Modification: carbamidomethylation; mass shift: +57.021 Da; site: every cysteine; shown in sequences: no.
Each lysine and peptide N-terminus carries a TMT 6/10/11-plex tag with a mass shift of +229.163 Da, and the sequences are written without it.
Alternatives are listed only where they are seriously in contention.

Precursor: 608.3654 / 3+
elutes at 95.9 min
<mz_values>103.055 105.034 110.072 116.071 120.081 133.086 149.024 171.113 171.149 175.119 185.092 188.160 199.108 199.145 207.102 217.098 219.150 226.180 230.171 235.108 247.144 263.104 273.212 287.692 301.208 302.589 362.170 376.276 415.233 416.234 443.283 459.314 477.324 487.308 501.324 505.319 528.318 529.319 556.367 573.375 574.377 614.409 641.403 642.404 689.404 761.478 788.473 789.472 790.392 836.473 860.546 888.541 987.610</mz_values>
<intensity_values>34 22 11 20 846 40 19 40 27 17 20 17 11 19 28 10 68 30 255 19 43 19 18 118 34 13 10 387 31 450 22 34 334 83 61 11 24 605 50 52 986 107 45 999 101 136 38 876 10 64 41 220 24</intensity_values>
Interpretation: ADLIFVVFDPTK
Probability correct: 0.99
Chemical formula: C82[13C]8H141N15[15N]2O22; Intensity explained: 92%; Bonds covered: 11 of 11; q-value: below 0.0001; Protein match: Sarcalumenin (Srl, Q7TQ48); Protein positions: 217-228; Organism: Mus musculus; Precursor neutral mass: 1822.074 Da; Order taken from the database: none
Peaks accounted for: imm. F at 120.081, internal PT-28 at 171.113, internal VV-28 at 171.149, internal PT at 199.108, internal VV at 199.145, internal FV-28 at 219.150, intact tag at 230.171, internal FD-28 at 235.108, internal FV at 247.144, internal FD at 263.104, a1 at 273.212, y3^2 at 287.692, b1 at 301.208, internal VFD at 362.170, y1 at 376.276, b2 at 416.234, y2-18 at 459.314, y2 at 477.324, a3 at 501.324, b3 at 529.319, y3-18 at 556.367, y3 at 574.377, a4 at 614.409, b4 at 642.404, y4 at 689.404, a5 at 761.478, b5 at 789.472, y5 at 836.473, a6 at 860.546, b6 at 888.541, b7 at 987.610

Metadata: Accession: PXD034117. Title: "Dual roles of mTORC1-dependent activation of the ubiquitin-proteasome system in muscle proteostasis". organism=Mus musculus. Conditions of this sample: material: skeletal muscle. Peptides were generated by digestion with trypsin. Instrument: Q Exactive HF.